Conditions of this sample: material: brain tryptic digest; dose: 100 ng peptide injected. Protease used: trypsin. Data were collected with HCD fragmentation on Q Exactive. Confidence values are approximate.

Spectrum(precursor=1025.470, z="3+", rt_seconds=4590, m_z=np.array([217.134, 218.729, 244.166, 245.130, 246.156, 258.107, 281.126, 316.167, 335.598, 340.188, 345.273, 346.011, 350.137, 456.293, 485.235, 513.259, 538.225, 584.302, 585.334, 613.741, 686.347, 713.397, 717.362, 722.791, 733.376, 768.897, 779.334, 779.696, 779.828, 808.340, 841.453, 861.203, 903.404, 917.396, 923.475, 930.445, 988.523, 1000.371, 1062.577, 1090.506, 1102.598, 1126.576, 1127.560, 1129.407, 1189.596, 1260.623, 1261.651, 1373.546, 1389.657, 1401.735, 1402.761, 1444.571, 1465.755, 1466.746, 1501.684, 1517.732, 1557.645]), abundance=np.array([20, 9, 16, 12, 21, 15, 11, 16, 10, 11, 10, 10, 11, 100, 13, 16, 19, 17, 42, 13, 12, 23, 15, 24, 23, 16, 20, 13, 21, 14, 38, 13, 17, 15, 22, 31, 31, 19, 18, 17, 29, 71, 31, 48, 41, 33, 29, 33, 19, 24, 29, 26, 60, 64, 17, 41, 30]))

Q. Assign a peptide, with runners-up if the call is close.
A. DHGEVGM(ox)EEEPFALGAEASNFQQEPIAR (almost certain, 99%)

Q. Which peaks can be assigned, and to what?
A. 217.13 internal PF-CO | 245.13 internal PF | 246.16 y2 | 258.11 internal QE | 316.17 internal PFA | 340.19 internal EPI | 456.29 y4 | 538.23 b5 | 585.33 y5 | 613.74 b11++ | 686.35 y12-H2O++ | 713.40 y6 | 722.79 b13++ | 779.33 b14++ | 841.45 y7 | 988.52 y8 | 1000.37 b9 | 1129.41 b10 | 1189.60 y10 | 1260.62 y11 | 1373.55 b12 | 1389.66 y12 | 1444.57 b13 | 1517.73 y14 | 1557.65 b14

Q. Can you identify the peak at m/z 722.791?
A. The peak at m/z 722.791 is b13++: the first 13 residues (DHGEVGMEEEPFA), charge 2+.

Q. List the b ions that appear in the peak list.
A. b5, b9, b10, b11, b12, b13 and b14.